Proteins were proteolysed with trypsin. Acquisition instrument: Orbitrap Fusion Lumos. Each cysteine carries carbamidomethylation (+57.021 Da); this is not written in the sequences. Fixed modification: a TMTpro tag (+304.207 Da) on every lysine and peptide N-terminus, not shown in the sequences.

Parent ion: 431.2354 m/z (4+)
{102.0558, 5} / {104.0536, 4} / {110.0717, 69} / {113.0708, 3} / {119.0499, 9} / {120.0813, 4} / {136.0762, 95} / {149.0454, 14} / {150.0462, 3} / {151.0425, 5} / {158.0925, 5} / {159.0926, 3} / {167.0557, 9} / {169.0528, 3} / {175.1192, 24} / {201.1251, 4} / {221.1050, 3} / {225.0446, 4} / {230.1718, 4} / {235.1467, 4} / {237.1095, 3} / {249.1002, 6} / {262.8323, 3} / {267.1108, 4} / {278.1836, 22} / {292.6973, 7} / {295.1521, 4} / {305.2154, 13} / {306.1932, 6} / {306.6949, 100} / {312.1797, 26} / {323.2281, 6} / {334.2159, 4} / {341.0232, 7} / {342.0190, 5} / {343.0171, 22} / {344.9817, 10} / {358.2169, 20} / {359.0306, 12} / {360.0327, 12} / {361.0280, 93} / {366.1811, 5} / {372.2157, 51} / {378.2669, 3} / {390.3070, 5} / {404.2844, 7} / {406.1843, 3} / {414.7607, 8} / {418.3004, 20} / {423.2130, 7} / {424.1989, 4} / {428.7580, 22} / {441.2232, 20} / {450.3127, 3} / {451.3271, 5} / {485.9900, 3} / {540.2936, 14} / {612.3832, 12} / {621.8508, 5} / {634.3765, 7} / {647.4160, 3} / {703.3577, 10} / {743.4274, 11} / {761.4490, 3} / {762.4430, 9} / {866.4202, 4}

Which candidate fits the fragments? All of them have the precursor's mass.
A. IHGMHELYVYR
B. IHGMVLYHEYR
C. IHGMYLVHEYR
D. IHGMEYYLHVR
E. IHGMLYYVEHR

Best fit: E
In terms of matched b and y ions, the counts are 7 for A, 7 for B, 8 for C, 7 for D and 13 for E.

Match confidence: almost certain
Ions assigned:
imm E 102.0558
imm M 104.0536
imm H 110.0717
imm Y 136.0762
y1-NH3 158.0925
y1 175.1192
int EH-H2O 249.1002
int EH 267.1108
b2++ 278.1836
y2-NH3 295.1521
tag ion 305.2154
b3++ 306.6949
y2 312.1797
int VEH 366.1811
b4++ 372.2157
a1 390.3070
b1 418.3004
y3-H2O 423.2130
y3-NH3 424.1989
b5++ 428.7580
y3 441.2232
y4 540.2936
b3 612.3832
y5 703.3577
b4 743.4274
y6 866.4202